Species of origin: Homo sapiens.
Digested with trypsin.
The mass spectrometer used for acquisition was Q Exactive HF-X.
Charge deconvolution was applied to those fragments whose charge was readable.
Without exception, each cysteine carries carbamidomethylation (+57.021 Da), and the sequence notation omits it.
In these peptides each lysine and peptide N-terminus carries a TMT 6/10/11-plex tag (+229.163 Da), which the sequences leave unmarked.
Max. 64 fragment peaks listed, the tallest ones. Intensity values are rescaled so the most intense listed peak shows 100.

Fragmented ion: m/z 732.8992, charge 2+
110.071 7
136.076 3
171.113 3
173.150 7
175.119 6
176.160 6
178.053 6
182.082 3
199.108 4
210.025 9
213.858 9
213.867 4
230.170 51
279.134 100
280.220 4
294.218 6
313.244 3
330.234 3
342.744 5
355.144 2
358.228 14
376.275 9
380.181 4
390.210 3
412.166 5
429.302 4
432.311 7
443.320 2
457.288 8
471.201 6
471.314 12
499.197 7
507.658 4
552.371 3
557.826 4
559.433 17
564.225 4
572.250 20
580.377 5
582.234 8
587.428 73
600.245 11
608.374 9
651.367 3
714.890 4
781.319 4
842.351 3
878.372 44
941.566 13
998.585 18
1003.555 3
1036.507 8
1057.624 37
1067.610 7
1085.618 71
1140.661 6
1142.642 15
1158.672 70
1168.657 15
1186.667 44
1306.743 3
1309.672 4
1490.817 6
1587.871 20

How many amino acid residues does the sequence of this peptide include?
9 residues long.

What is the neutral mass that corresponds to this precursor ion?
M = (m/z − 1.00728) × 2 = 1463.784 Da.

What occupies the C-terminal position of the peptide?
Tyrosine, Y.

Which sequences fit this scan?
#1 KPPCGSTPY: 99%

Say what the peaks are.
y1 at 182.082, y2 at 279.134, y3 at 380.181, y7 at 781.319, y8 at 878.372, b1 at 587.428, b4 at 941.566, b5 at 998.585, b6 at 1085.618, b7 at 1186.667, b6-H2O at 1067.610, b7-H2O at 1168.657, a1 at 559.433, a6 at 1057.624, a7 at 1158.672, int(TP-CO) at 171.113, int(TP) at 199.108, int(PPC) at 355.144, int(PPCG) at 412.166, int(PPCGS) at 499.197, int(PPCGST) at 600.245, imm(Y) at 136.076, tag ion at 230.170